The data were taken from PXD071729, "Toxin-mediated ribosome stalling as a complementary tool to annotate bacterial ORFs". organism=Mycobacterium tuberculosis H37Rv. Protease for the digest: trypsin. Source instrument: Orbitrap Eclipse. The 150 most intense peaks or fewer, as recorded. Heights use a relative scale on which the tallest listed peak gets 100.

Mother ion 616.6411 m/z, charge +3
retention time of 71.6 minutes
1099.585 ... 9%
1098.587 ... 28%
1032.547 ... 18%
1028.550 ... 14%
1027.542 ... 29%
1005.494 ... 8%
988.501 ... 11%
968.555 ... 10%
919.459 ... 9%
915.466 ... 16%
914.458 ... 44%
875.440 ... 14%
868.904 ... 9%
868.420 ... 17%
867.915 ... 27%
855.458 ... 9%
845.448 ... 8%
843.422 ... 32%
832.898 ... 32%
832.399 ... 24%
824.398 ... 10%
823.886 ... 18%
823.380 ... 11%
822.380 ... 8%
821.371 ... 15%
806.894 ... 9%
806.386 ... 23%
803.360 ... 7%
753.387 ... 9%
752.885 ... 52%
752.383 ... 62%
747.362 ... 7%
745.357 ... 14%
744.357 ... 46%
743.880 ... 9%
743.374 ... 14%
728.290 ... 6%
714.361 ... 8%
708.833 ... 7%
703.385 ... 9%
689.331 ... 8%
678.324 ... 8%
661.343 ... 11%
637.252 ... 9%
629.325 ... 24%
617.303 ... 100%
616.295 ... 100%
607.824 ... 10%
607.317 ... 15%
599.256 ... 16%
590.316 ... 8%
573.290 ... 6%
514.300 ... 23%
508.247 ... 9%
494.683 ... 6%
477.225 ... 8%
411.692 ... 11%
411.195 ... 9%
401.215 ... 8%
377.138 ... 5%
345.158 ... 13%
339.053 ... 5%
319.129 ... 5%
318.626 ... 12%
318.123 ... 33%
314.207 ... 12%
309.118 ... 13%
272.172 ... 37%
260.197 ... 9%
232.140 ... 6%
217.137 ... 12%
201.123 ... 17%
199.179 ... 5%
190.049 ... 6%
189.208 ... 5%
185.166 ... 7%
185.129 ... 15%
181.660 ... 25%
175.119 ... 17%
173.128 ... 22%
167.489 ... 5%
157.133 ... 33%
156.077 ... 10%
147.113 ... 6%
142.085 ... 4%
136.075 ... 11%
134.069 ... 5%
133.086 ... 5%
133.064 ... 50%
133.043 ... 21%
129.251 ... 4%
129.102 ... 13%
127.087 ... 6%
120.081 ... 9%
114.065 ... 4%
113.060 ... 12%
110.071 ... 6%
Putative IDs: {"LAC(cam)PNGHALAVDDLEPR": "99%"}
Monoisotopic mass: 1846.8996 Da
Error: +1.0 ppm
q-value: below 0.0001
Taxon: Mycobacterium tuberculosis
Measured neutral mass: 1846.901 Da
Order not shown by the fragments: P4-H7
Peaks accounted for: 175.119: y1+; 272.172: y2+; 401.215: y3+; 514.300: y4+; 629.325: y5+; 744.357: y6+; 843.422: y7+; 914.458: y8+; 1027.542: y9+; 1098.587: y10+; 752.383: y14++; 832.399: y15++; 867.915: y16++; 185.129: b2+; 345.158: b3+; 821.371: b8+; 411.195: b8++; 1005.494: b10+; 743.374: y14-H2O++; 823.886: y15-NH3++; 803.360: b8-H2O+; 157.133: a2+; 110.071: imm H; 133.043: imm C(cam); 743.880: y14-H2O++ isotope; 745.357: y6+ isotope; 752.885: y14++ isotope; 753.387: y14++ 2nd isotope; 822.380: b8+ isotope; 832.898: y15++ isotope; 868.420: y16++ isotope; 915.466: y8+ isotope; 1028.550: y9+ isotope; 1099.585: y10+ isotope